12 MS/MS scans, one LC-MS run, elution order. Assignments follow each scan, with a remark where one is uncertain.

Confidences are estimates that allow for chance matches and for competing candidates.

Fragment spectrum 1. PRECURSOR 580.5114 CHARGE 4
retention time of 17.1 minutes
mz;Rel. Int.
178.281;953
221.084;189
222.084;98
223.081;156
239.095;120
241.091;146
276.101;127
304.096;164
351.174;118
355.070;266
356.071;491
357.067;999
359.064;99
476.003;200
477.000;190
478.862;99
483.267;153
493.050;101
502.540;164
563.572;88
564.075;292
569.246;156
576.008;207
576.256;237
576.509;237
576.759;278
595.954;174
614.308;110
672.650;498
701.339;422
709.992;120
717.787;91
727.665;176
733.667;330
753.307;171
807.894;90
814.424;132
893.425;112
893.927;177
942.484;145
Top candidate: C[+71.0371]ETEGNPHTHEAGALSMAHAGK - 0.90
Organism: Bacillus subtilis
Fragment ions: y_5 483.267; y_6 614.308; y_7 701.339; y_7^2 351.174; y_8 814.424; y_10 942.484; y_16^2 807.894; y_18^2 893.425; y_18^3 595.954; y_20^3 672.650; b_2 304.096; b_13^2 717.787; b_13^3 478.862; b_14^2 753.307; b_14^3 502.540; b_16^3 569.246; a_2 276.101; precursor-H2O^4 576.008; precursor-NH3^4 576.256; precursor-NH3^4 13C 576.509; precursor-NH3^4 13C2 576.759; y_18^2 13C 893.927

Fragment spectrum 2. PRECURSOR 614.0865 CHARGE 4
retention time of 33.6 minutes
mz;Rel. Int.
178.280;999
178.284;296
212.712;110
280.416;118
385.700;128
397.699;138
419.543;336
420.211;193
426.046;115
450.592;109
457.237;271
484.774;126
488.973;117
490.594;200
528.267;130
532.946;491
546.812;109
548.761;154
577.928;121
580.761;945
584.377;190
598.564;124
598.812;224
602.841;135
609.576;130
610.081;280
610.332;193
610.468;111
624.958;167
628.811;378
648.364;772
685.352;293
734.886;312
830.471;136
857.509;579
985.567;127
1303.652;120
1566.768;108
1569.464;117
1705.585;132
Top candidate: RIESGNHPDLHLVQPDGLSIKK - 0.60
Fragment ions: y_8 857.509; y_9 985.567; y_15^2 830.471; b_7^2 397.699; b_11^2 628.811; b_11^3 419.543; b_12^2 685.352; b_12^3 457.237; b_13^2 734.886; b_14^3 532.946; y_9-NH3^2 484.774

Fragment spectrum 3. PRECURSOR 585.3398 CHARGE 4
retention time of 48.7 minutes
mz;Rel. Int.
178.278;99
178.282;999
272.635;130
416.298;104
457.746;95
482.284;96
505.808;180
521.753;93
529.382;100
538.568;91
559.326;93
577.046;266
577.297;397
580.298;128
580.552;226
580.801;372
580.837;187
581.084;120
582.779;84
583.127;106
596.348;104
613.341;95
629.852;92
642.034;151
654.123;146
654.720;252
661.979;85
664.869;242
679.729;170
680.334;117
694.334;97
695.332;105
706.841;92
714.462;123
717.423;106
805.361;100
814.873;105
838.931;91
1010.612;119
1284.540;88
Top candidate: STLLHLIHNDLAPAQGQILRK - 0.90
Formula: C104H176N32O29
Matched intensity: 26%
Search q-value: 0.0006
Organism: Bacillus subtilis
Order taken from the database: S1-T2, L6-A12, P13-Q15, G16-Q17, L19-K21
Fragment ions: y_3 416.298; y_4 529.382; y_6 714.462; y_9 1010.612; y_9^2 505.808; y_16^3 596.348; y_17^3 642.034; y_18^3 679.729; y_19^3 717.423; b_12^2 664.869; precursor-H2O^4 580.837; precursor-NH3^4 581.084

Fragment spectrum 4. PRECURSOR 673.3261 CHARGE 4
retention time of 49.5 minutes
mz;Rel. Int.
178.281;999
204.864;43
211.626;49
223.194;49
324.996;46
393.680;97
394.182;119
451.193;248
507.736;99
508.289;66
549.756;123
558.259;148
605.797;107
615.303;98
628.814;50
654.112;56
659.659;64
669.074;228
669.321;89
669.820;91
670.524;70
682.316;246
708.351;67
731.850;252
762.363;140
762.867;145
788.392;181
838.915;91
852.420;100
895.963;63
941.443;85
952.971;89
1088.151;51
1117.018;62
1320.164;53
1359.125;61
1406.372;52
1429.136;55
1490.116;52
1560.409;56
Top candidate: RYEHAEDLTLVSSAEHNFELSSR - 0.90
Formula: C115H176N34O41
Matched intensity: 41%
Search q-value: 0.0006
Organism: Bacillus subtilis
Order taken from the database: R1-E6, S12-H16, N17-R23
Fragment ions: y_7 852.420; y_12^2 682.316; y_13^2 731.850; y_14^2 788.392; y_15^2 838.915; y_17^2 952.971; b_6^2 393.680; b_7^2 451.193; b_8^2 507.736; b_9^2 558.259; b_10-H2O^2 605.797; precursor-NH3^4 669.074; precursor-NH3^4 13C 669.321

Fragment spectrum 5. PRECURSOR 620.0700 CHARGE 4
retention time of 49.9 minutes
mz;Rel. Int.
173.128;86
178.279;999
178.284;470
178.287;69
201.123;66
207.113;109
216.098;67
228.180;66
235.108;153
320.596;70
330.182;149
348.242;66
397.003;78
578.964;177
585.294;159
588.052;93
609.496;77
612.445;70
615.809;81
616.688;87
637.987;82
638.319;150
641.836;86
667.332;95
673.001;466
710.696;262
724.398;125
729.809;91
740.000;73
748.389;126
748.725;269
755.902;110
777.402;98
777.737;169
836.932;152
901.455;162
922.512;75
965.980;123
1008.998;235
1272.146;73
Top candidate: FSIISQEYNLIHGHNPIEHTK - 0.99
Formula: C112H169N31O33
Matched intensity: 49%
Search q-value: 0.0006
Organism: Bacillus subtilis
Order taken from the database: S5-Q6, Y8-L10, H12-N15, P16-K21
Fragment ions: y_6 724.398; y_10^2 585.294; y_11^2 641.836; y_14^2 836.932; y_15^2 901.455; y_17^2 1008.998; y_17^3 673.001; y_18^3 710.696; y_19^3 748.389; y_20^3 777.402; b_2 235.108; b_3-H2O 330.182; a_2 207.113; precursor-NH3^4 615.809; int SI-CO 173.128; int SI 201.123; int SQ 216.098; y_19^3 13C 748.725; y_20^3 13C 777.737

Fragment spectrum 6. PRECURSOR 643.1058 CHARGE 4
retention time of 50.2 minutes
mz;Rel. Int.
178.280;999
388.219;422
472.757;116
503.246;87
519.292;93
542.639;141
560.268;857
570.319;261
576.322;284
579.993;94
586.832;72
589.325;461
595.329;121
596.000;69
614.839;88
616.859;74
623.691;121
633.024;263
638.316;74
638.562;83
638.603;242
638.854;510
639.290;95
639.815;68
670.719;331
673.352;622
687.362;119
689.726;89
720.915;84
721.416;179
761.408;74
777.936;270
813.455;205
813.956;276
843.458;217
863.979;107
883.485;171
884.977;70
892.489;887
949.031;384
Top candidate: RFQLAGHHPIALVGGATGLIGDPSGK - 0.90
Formula: C115H185N35O32
Matched intensity: 72%
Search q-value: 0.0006
Organism: Bacillus subtilis
Order taken from the database: R1-A11, L12-V13, P23-K26
Fragment ions: y_4 388.219; y_5 503.246; y_6 560.268; y_7 673.352; y_9 843.458; y_10^2 472.757; b_11^2 614.839; b_13^2 720.915; b_15^2 777.936; b_16^2 813.455; b_16^3 542.639; b_17^2 863.979; b_17^3 576.322; b_18^2 892.489; b_18^3 595.329; b_19^2 949.031; b_19^3 633.024; b_20^3 670.719; b_21^3 689.726; b_10-H2O^2 570.319; b_18-H2O^2 883.485; precursor-H2O^4 638.603; precursor-NH3^4 638.854; b_16^2 13C 813.956

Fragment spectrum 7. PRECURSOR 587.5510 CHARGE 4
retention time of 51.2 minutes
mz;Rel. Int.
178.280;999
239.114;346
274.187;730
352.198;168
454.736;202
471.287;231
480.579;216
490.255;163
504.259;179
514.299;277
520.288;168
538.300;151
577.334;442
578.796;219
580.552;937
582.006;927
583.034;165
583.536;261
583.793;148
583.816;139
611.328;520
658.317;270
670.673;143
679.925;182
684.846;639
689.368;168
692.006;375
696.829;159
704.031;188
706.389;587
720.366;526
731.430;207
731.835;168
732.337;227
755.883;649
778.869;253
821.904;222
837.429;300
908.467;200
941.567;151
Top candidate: THLVSPAMAAM(ox)AAIHGHFVDVR - 0.90
Formula: C103H163N31O28S2
Matched intensity: 46%
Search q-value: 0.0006
Organism: Bacillus subtilis
Order taken from the database: T1-H2, V4-S5, P6-A7, A12-D20, V21-R22
Fragment ions: y_2 274.187; y_11^2 611.328; y_12^2 684.846; y_13^2 720.366; y_13^3 480.579; y_14^2 755.883; y_14^3 504.259; b_2 239.114; b_3 352.198; b_5 538.300; b_7 706.389; b_8 837.429; b_9 908.467; b_9^2 454.736; b_10^2 490.255; b_20^3 692.006; b_5-H2O 520.288

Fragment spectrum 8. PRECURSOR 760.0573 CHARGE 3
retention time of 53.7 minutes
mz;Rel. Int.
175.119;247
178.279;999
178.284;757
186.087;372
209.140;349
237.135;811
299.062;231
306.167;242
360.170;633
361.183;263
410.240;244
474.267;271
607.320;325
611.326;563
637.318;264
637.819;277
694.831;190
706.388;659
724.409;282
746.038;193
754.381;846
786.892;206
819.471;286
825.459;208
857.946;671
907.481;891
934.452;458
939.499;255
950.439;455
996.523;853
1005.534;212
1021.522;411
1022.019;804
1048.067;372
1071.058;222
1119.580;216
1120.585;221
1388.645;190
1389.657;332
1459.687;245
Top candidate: HVEIQVLADNYGNTIHLGER - 0.99
Formula: C99H156N30O32
Matched intensity: 61%
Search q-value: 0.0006
Organism: Bacillus subtilis
Order taken from the database: E3-Q5, G18-E19
Fragment ions: y_1 175.119; y_3 361.183; y_4 474.267; y_5 611.326; y_5^2 306.167; y_6 724.409; y_7 825.459; y_8 939.499; y_9 996.523; y_11^2 637.318; y_12 1388.645; y_12^2 694.831; y_13 1459.687; y_14^2 786.892; y_18^2 1021.522; y_19^2 1071.058; b_2 237.135; b_5 607.320; b_6 706.388; b_7 819.471; b_7^2 410.240; b_9 1005.534; b_10 1119.580; a_2 209.140; precursor-NH3^3 754.381; y_11^2 13C 637.819; y_18^2 13C 1022.019; b_10 13C 1120.585

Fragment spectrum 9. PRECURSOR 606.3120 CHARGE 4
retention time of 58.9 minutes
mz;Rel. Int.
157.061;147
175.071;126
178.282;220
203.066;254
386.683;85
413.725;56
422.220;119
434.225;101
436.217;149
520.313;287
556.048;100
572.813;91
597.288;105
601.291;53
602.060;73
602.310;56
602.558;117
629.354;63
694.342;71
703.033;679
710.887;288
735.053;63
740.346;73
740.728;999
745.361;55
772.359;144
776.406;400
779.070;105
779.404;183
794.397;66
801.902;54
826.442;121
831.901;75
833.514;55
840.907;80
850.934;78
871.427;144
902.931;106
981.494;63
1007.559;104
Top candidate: SDIGRENVMYIHC[+71.0371]TLVPYIK - 0.90
Organism: Bacillus subtilis
Fragment ions: y_4 520.313; y_7 833.514; y_8 1007.559; y_9^2 572.813; y_10^2 629.354; y_11^2 710.887; y_12^2 776.406; y_17^3 703.033; y_18^3 740.728; y_19^3 779.070; b_2 203.066; b_7 772.359; b_7^2 386.683; b_8 871.427; b_8^2 436.217; a_2 175.071; precursor-NH3^4 602.060; precursor-NH3^4 13C 602.310; precursor-NH3^4 13C2 602.558; y_19^3 13C 779.404

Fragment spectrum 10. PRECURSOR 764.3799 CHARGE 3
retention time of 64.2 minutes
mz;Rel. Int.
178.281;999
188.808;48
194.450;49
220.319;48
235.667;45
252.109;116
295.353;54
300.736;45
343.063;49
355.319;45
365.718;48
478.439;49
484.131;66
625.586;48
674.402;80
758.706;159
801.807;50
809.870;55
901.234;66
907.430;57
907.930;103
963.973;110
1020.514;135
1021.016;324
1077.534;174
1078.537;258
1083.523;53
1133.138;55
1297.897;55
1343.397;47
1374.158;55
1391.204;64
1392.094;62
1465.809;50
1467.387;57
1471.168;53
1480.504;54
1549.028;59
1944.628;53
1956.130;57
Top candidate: HNLLADRYEQDFDLIVC[+71.0371]R - 0.90
Organism: Bacillus subtilis
Fragment ions: y_5 674.402; y_14^2 907.430; y_15^2 963.973; y_16^2 1020.514; y_17^2 1077.534; b_2 252.109; precursor-NH3^3 758.706; y_14^2 13C 907.930; y_16^2 13C 1021.016

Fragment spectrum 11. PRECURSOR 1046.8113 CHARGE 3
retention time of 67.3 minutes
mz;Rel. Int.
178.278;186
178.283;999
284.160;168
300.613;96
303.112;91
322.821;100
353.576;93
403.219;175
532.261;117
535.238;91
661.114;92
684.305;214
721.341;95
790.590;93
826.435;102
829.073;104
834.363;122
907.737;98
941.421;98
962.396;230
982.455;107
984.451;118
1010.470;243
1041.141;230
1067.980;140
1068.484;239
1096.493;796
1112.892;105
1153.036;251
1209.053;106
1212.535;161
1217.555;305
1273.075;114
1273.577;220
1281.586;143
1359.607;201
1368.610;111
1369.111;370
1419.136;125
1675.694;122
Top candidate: STLTC[+71.0371]QEIGDGNLNYVFHIYDQEHDR - 0.90
Organism: Bacillus subtilis
Fragment ions: y_5 684.305; y_7 962.396; y_9 1212.535; y_10 1359.607; y_16^2 1010.470; y_17^2 1067.980; y_18^2 1096.493; y_19^2 1153.036; y_20^2 1217.555; y_21^2 1281.586; y_22^2 1368.610; y_23^2 1419.136; b_4 403.219; b_7 834.363; y_20-NH3^2 1209.053; y_21-NH3^2 1273.075; b_3-H2O 284.160; precursor-NH3^3 1041.141; int C[+71.0371]Q 303.112; y_17^2 13C 1068.484; y_21-NH3^2 13C 1273.577

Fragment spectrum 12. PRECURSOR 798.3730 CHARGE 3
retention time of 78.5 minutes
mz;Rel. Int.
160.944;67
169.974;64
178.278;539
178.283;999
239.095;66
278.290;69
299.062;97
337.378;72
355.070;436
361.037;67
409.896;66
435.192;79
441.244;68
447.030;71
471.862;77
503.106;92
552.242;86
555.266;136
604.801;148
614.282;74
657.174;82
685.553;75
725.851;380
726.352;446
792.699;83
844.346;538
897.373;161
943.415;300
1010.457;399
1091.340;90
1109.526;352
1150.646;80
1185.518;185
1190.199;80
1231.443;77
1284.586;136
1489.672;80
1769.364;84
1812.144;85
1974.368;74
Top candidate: (pyro)-QYAEHADVIVVGNAVYEDFDR - 0.90
Formula: C107H153N27O36
Matched intensity: 47%
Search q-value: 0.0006
Organism: Bacillus subtilis
Order taken from the database: Q1-V8, G12-A14, Y16-E17, D18-R21
Fragment ions: y_4 552.242; y_6 844.346; y_7 943.415; y_10 1185.518; y_11 1284.586; b_8 897.373; b_9 1010.457; b_10 1109.526; b_10^2 555.266; b_11^2 604.801; b_14^2 725.851; precursor-NH3^3 792.699; b_14^2 13C 726.352

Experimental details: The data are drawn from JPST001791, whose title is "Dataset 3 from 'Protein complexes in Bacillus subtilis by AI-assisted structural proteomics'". Species sampled: Bacillus subtilis subsp. subtilis str. 168. The sample: strain: 168; material: cells, soluble proteome; treatment: in-cell crosslinking with DSSO; extract: crosslinked peptides enriched by cation exchange and size exclusion chromatography. Enzyme used for proteolysis: trypsin. For these measurements the instrument was Orbitrap Fusion Lumos.